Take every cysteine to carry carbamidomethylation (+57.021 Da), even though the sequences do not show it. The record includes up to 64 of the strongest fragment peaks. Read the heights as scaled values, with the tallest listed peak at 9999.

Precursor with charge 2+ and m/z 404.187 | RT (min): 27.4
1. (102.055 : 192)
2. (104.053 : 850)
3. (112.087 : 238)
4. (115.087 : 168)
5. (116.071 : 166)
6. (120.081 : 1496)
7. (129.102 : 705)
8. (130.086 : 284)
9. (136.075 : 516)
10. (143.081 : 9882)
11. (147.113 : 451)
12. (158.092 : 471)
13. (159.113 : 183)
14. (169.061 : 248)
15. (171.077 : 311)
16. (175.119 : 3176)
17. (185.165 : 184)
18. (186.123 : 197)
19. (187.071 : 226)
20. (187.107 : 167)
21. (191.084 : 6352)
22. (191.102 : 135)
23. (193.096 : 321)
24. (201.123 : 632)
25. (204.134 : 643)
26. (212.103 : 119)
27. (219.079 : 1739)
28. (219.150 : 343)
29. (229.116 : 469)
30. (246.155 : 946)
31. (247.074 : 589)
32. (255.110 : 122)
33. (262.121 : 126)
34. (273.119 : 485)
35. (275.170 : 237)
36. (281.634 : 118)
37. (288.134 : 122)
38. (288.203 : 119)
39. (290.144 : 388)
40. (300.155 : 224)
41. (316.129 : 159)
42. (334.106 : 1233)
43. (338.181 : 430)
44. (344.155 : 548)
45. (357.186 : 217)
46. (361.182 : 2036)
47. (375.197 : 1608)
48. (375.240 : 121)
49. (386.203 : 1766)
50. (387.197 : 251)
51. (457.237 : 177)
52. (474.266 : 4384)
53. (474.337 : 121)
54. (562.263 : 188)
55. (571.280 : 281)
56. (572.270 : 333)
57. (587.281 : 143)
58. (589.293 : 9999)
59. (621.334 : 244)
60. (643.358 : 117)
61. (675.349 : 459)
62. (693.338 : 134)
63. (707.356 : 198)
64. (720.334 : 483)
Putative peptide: SMDLADR, probability 0.99
Mods: none
Calculated monoisotopic mass: 806.3593 Da
Explained intensity: 59%
From protein: Uncharacterized protein (AXG93_1865s1270, A0A176WGR3)
Residues: 510-516
Precursor neutral mass: 806.359 Da
Stretches of unproven order: none
Assigned peaks: {"y5": 589.29, "a2": 191.08, "y4": 474.27, "y1": 175.12, "y3": 361.18, "b2": 219.08, "b3": 334.11, "immonium M": 104.05, "int DL-CO": 201.12, "int MD": 247.07, "y3-NH3": 344.16, "y2-NH3": 273.12, "y6": 720.33, "y1-NH3": 158.09, "int DL": 229.12, "y2": 290.14, "y5-NH3": 572.27, "y5-H2O": 571.28, "immonium R-NH3": 112.09, "int AD": 187.07, "int DLA": 300.16, "y4-NH3": 457.24}

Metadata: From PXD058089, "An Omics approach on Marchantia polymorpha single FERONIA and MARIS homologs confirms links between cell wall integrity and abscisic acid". The sample analysed here came from Marchantia polymorpha. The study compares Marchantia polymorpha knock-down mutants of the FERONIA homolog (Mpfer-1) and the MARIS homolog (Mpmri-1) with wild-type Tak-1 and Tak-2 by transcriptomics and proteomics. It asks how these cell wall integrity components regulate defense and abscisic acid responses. Conditions of this sample: run type: fraction series; material: thallus with rhizoids; pooled conditions: Tak-1, Tak-2, Mpfer-1, Mpmri-1; extract: strong cation exchange fractionation; fraction: SCX fraction 6. The protease used was trypsin. Instrument and fragmentation method: Q Exactive Plus, HCD.